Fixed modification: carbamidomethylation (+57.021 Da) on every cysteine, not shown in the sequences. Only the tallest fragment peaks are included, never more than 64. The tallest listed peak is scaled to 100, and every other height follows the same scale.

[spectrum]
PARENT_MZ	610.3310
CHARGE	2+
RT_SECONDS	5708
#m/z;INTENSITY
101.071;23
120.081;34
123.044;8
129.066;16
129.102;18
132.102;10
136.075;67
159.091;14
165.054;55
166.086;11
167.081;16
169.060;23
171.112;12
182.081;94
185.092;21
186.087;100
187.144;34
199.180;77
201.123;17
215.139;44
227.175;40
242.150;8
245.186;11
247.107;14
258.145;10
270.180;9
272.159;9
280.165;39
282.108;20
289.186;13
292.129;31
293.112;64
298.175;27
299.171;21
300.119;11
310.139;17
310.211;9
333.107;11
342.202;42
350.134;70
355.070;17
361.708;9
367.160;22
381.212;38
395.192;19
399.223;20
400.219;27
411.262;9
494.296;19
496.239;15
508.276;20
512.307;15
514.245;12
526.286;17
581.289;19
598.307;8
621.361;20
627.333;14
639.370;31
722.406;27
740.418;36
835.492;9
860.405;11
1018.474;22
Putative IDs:
1. LLDPSITLGQY (prob. 0.99)
Modifications: none | Calculated monoisotopic mass: 1218.6496 Da | Precursor mass error: -1.8 ppm | Explained intensity: 71% | Protein match: Elongation factor Ts, mitochondrial (TSFM, P43897) | Residues: 289-299 | Species: Homo sapiens | Measured neutral mass: 1218.647 Da | Order not shown by the fragments: P4-S5
Fragment ions: y1+ = 182.081, y2+ = 310.139, y3+ = 367.160, y5+ = 581.289, b2+ = 227.175, b3+ = 342.202, b5+ = 526.286, b6+ = 639.370, b7+ = 740.418, y2-H2O+ = 292.129, y2-NH3+ = 293.112, y3-NH3+ = 350.134, b5-H2O+ = 508.276, b6-H2O+ = 621.361, b7-H2O+ = 722.406, b8-H2O+ = 835.492, a2+ = 199.180, PS-H2O internal = 167.081, LG internal = 171.112, PS internal = 185.092, GQ internal = 186.087, IT-CO internal = 187.144, SI internal = 201.123, IT internal = 215.139, TLG internal = 272.159, PSI-H2O internal = 280.165, DPS-H2O internal = 282.108, PSI internal = 298.175, LGQ internal = 299.171, DPS internal = 300.119, PSIT internal = 399.223, TLGQ internal = 400.219, PSITL internal = 512.307, Imm-Q = 101.071, Imm-Y = 136.075

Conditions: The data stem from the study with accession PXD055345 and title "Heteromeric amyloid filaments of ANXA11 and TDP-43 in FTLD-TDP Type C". Sample origin: Homo sapiens. Recorded for this sample: material: prefrontal cortex, sarkosyl-insoluble filament extract; clinical group: FTLD-TDP type C; extract: sarkosyl-insoluble, chymotrypsin digest; fraction: 1. Proteins were cut into peptides with chymotrypsin. Spectra were acquired by HCD fragmentation; the instrument was Q Exactive Plus.